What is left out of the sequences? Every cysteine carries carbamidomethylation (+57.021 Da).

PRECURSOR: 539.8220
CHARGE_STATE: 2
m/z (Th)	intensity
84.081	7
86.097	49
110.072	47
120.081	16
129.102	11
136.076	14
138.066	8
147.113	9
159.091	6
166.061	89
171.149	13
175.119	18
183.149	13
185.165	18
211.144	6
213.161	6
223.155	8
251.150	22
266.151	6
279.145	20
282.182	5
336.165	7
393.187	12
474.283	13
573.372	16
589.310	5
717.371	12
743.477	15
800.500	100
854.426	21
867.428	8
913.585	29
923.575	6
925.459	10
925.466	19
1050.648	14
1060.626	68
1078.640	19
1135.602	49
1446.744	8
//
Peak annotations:
175.119  y1 +R
573.372  y5
743.477  y7 +GL
800.500  y8 +G
913.585  y9 +L
166.061  b1 +[+27.9949]-H
279.145  b2 +L
336.165  b3 +G
393.187  b4 +G
138.066  a1
251.150  a2
1078.640  precursor
86.097  imm(L/I)
110.072  imm(H)
Likeliest peptide: [+27.9949]-HLGGLAIITR [high, 90%]
Modifications: formylation on the N-terminus
Share of listed intensity explained: 55%
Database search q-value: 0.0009
From protein: Aconitate hydratase, mitochondrial (SMACR_03518, A0A8S9A201)
Order taken from the database: A6-T9

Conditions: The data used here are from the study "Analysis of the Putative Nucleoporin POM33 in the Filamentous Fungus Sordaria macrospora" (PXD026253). Biological source: Sordaria macrospora. Conditions of this sample: material: mycelium; medium: biomalt maize medium (BMM), liquid; time: 3 days growth; extract: anti-TagRFP-T pulldown, in-gel tryptic digest. The sample was digested using trypsin. Source instrument: Q Exactive HF. Multiply charged fragments may be listed at their singly charged m/z, since the data were charge-deconvoluted.